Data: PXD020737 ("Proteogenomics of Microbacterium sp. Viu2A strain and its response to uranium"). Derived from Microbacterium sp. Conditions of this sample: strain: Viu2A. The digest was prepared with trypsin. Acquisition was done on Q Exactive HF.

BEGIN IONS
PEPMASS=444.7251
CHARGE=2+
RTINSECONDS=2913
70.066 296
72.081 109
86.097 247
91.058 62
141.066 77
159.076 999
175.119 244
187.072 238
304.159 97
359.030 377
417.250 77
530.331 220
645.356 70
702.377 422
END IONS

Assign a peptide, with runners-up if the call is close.
DAGDLLER (near certain)

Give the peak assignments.
  159.076 a2
  702.377 y6
  86.097 imm(L/I)
  175.119 y1
  187.072 b2
  530.331 y4
  304.159 y2
  417.250 y3
  645.356 y5

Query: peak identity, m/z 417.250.
The signal at m/z 417.250 corresponds to y3, namely the last 3 residues (LER), charge 1+.

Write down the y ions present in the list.
y1, y2, y3, y4, y5 and y6.

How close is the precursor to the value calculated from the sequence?
A theoretical m/z of 444.7247 puts the error at +0.9 ppm.